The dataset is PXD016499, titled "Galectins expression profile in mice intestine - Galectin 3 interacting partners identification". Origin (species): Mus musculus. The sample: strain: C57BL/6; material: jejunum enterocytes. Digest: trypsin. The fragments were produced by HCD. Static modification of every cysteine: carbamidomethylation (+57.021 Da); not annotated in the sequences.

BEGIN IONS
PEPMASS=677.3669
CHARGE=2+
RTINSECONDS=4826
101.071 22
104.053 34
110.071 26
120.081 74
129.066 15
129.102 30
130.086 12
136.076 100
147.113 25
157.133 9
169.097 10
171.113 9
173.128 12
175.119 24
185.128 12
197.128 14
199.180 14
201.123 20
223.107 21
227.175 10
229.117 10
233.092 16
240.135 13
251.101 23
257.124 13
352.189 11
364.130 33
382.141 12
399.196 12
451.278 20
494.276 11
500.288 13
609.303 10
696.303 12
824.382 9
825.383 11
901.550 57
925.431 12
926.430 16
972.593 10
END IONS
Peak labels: 147.113 = y1+ +K, 901.550 = y9+, 451.278 = y9++, 972.593 = y10+ +A, 251.101 = b2+ +YS, 382.141 = b3+ +M, 129.102 = y1-H2O+, 130.086 = y1-NH3+, 201.123 = y2-NH3+, 233.092 = b2-H2O+, 364.130 = b3-H2O+, 223.107 = a2+, 157.133 = internal AL-CO, 169.097 = internal AP, 185.128 = internal AL, 240.135 = internal APA, 500.288 = internal PAALF, 104.053 = imm M, 120.081 = imm F, 136.076 = imm Y
Peptide candidates:
- YSMAPAALFLAAK	90%
PTMs: none; Bond coverage: 4 of 12; Measured neutral mass: 1352.719 Da; Residues whose order the peaks leave open: Y1-S2, P5-A12